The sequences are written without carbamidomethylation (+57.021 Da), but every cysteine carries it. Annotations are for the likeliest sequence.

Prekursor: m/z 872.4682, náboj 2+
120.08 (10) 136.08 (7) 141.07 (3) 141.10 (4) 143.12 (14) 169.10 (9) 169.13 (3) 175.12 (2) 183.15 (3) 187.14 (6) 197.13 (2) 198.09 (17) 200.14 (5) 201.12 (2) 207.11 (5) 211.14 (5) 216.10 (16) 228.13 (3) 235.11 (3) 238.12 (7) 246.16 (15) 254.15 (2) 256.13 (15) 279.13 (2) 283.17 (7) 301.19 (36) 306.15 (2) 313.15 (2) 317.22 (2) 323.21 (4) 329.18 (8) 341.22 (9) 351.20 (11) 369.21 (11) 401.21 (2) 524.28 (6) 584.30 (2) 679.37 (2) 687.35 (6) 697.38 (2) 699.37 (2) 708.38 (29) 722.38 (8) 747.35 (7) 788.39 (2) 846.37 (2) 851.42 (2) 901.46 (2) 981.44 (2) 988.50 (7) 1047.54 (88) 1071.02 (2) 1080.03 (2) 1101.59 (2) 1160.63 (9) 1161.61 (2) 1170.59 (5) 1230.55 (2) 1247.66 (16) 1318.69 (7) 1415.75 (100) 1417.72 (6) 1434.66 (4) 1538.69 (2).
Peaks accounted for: y13 1415.75; y9 1047.54; a4 301.19; y13(2+) 708.38; b3-H2O 198.09; y11 1247.66; b3 216.10; y2 246.16; internal PAS 256.13; internal IPAS 369.21; imm. F 120.08; internal PA 169.10; y10 1160.63; y6 722.38; b4 329.18; internal PAS-H2O 238.12; y12 1318.69; y9(2+) 524.28; internal IP 211.14; internal PA-CO 141.10; internal PV-CO 169.13; b2-H2O 141.07; internal IP-CO 183.15; b7 584.30; internal SL 201.12; y7 851.42; y1 175.12; y13-H2O(2+) 699.37; internal PV 197.13; b8 697.38; b8-H2O 679.37
Match: ASGIPASLPVEFTIDAR
Certainty: high
Intensity explained: 75% | Observed mass: 1742.922 Da

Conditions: The sample was prepared from Homo sapiens. Conditions of this sample: fraction: 01. Precursors were fragmented using HCD.